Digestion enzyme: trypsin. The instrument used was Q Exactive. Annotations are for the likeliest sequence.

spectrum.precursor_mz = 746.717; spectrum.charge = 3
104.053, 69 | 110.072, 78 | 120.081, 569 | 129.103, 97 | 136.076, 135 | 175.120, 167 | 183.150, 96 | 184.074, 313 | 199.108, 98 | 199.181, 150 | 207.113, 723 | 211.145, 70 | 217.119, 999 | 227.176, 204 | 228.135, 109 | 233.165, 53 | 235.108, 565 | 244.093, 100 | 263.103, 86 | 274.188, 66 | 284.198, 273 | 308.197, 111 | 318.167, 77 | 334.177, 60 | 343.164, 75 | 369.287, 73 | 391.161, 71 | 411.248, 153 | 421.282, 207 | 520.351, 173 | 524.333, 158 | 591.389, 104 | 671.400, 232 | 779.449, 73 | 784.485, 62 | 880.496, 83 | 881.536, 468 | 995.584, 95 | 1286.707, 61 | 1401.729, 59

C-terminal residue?
Arginine (R).

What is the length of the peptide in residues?
Peptide length = 19 residues.

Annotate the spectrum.
y1+ +R (175.120), y2+ +V (274.188), y3+ +H (411.248), y4+ +L (524.333), y5+ +F (671.400), y6+ +L (784.485), y7+ +P (881.536), y8+ +N (995.584), y11+ +SGF (1286.707), y12+ +D (1401.729), b2+ +SF (235.108), b3+ +V (334.177), a2+ (207.113), int(PL-CO) (183.150), int(PL) (211.145), int(VQ) (228.135), int(QD) (244.093), int(DF) (263.103), int(VQD) (343.164), int(QDF) (391.161), immonium H (110.072), immonium F (120.081)

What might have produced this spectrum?
SFVQDFLDSGFNPLFLHVR [confident, 99%]

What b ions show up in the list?
b2 and b3.

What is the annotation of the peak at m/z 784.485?
The peak at m/z 784.485 is the ion y6+, which here means the last 6 residues (LFLHVR), charge 1+.

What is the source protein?
Topoisomerase 1-associated factor 1 (tof-1, Q7S2A9), residues 369 to 387.